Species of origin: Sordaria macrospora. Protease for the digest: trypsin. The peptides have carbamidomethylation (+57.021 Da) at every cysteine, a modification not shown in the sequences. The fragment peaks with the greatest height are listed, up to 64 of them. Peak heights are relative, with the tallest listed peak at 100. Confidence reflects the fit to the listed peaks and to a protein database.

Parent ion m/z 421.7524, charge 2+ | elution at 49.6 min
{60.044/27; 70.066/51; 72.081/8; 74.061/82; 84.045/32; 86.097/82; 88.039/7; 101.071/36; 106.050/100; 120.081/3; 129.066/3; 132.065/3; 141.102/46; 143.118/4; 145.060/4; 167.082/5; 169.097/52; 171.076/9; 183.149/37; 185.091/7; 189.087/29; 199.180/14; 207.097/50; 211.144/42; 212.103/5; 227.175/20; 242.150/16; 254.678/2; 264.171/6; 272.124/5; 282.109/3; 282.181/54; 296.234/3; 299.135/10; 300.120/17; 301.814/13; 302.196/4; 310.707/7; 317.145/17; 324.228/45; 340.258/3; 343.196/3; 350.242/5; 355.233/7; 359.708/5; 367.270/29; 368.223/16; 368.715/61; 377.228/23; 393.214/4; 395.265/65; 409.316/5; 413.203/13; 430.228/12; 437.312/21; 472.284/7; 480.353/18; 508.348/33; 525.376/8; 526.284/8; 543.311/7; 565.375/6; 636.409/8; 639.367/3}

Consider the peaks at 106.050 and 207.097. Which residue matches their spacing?
The gap amounts to 101.047; the matching residue is threonine (T) at residue mass 101.048.

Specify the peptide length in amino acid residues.
It contains 8 residues.

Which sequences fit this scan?
1) APIILQTS (prob. 0.99)

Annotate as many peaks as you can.
y1: 106.050
immonium T: 74.061
immonium L/I: 86.097
b4: 395.265
b3: 282.181
b2: 169.097
immonium P: 70.066
y2: 207.097
a2: 141.102
int PII: 324.228
int PI: 211.144
int PI-CO: 183.149
immonium Q: 101.071
b5: 508.348
immonium Q-NH3: 84.045
y2-H2O: 189.087
a4: 367.270
immonium S: 60.044
int PIIL: 437.312
int II: 227.175
a5: 480.353
y3-H2O: 317.145
int LQ: 242.150
int II-CO: 199.180
y4-H2O: 430.228
b6: 636.409
int ILQ: 355.233
y5-H2O: 543.311
y1-H2O: 88.039
b3-H2O: 264.171
int IIL: 340.258
int LQT: 343.196

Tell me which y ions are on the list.
y1 and y2.

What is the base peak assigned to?
The peak at m/z 106.050 belongs to y1, i.e. the last residue (S), charge 1+.

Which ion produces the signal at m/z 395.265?
The m/z 395.265 peak is b4, meaning the first 4 residues (APII), charge 1+.

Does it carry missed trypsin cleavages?
It has none.